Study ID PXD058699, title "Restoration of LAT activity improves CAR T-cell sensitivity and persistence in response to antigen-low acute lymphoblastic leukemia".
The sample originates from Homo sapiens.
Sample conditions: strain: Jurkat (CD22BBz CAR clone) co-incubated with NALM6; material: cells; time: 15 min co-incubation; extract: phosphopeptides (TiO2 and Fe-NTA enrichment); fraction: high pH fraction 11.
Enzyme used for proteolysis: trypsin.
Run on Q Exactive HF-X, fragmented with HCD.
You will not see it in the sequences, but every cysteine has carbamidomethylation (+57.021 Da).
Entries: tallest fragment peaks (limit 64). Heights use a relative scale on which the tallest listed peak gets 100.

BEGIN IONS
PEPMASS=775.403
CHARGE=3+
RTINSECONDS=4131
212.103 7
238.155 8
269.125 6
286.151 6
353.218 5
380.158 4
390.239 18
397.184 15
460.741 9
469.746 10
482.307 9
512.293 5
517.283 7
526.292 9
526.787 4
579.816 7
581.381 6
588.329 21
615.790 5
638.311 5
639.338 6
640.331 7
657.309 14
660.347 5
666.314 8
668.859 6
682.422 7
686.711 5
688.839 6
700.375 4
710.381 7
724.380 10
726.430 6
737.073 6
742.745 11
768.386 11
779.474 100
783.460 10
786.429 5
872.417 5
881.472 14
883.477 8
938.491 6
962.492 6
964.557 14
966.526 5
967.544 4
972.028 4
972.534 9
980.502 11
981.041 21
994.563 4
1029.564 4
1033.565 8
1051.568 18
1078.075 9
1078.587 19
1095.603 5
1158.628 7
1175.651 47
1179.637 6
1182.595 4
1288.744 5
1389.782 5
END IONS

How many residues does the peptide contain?
Peptide length = 21 residues.

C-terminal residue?
It is arginine (R).

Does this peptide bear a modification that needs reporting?
Yes, the peptide has phosphorylation on S2 and a heavy SILAC label on R21.

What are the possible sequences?
* VS(ph)PPLSHHTLPNGQPTVLTSR(+6)	0.98

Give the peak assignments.
* 212.103 = internal PN
* 269.125 = internal PNG
* 390.239 = y7 2+
* 397.184 = internal PNGQ
* 469.746 = b9-H3PO4 2+
* 482.307 = y4
* 526.292 = b10-H3PO4 2+
* 579.816 = y11-NH3 2+
* 581.381 = y5
* 588.329 = y11 2+
* 660.347 = b13-H3PO4 2+
* 682.422 = y6
* 686.711 = y19 3+
* 700.375 = b7-H3PO4
* 724.380 = b14-H3PO4 2+
* 742.745 = prec-H3PO4 3+
* 779.474 = y7
* 872.417 = b16 2+
* 938.491 = b9-H3PO4
* 964.557 = y9
* 972.028 = y18-H2O 2+
* 972.534 = y18-NH3 2+
* 981.041 = y18 2+
* 1029.564 = y19 2+
* 1051.568 = b10-H3PO4
* 1078.587 = y10
* 1158.628 = y11-NH3
* 1175.651 = y11
* 1288.744 = y12
* 1389.782 = y13